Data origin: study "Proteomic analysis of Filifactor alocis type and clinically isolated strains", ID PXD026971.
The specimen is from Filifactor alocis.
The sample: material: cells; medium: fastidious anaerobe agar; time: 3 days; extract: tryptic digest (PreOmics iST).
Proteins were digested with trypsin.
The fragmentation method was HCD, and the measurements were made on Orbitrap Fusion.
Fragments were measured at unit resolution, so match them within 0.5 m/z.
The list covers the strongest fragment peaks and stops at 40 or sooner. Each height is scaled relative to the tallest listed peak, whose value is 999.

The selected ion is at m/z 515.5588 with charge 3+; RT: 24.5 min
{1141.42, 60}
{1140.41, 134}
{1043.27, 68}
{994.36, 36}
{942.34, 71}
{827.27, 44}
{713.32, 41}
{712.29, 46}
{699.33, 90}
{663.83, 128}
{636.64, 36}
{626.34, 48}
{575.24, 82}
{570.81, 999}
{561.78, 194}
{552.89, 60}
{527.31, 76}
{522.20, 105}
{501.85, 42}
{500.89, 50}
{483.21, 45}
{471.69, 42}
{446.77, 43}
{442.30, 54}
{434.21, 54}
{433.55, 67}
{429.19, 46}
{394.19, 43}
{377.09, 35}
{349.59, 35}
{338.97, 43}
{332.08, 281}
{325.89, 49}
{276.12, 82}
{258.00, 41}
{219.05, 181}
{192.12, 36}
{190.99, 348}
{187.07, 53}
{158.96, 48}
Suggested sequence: FAGEPTDDHANNEK
Posterior probability: 0.99
Chemical formula: C64H93N19O26
Theoretical neutral mass: 1543.6539 Da
Error: +0.4 ppm
Matched intensity: 67%
Backbone bonds with an ion: 8 of 13
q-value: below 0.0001
Source protein: Multifunctional fusion protein (rph, D6GPS1)
Taxon: Filifactor alocis
Measured neutral mass: 1543.655 Da
Marked peaks: a2 = 190.99 | b2 = 219.05 | y2 or b3 = 276.12 | a4 = 377.09 | y8++ = 471.69 | y9++ = 522.20 | y10-H2O++ = 561.78 | y10++ = 570.81 | y5 = 575.24 | y12++ = 663.83 | y13++ = 699.33 | y6 = 712.29 | y7 = 827.27 | y8 = 942.34 | y9 = 1043.27 | y10 = 1140.41 | y10 M+1 = 1141.42